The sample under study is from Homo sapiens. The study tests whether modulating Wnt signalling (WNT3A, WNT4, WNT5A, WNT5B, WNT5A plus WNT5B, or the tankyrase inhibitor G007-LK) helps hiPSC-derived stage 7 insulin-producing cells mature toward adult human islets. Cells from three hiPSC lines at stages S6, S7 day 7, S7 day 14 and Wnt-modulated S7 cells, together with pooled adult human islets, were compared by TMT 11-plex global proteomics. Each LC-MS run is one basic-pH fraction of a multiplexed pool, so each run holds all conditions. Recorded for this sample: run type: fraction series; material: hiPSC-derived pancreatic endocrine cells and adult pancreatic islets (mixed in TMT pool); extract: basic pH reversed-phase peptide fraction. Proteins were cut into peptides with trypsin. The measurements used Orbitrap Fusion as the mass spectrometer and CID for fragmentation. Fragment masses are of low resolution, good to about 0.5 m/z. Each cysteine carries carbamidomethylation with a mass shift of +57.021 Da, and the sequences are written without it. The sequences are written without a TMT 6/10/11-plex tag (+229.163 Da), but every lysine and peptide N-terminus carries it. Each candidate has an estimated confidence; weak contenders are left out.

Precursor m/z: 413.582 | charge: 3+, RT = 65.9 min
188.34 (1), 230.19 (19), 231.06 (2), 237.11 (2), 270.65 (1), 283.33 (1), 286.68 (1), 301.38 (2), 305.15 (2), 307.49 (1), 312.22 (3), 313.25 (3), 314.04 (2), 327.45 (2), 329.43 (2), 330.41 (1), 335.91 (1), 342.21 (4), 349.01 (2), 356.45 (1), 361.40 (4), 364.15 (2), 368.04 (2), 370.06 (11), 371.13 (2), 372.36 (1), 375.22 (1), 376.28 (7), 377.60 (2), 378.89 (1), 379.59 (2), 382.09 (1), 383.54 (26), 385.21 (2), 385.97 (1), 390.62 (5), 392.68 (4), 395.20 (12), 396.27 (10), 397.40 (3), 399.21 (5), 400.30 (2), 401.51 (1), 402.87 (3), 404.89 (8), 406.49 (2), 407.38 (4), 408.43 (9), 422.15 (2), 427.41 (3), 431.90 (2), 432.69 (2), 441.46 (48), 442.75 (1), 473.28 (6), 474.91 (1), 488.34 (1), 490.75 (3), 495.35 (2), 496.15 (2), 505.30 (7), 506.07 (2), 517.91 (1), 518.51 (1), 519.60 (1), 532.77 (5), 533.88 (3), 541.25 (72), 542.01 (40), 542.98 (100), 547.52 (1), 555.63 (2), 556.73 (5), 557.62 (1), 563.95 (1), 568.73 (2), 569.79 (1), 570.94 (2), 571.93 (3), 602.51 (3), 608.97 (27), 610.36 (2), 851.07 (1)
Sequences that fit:
1) DQGVHPK	0.65
Observed mass: 1237.724 Da
Fragment assignments: 376.28 -> y1, 383.54 -> b5 2+ or y5 2+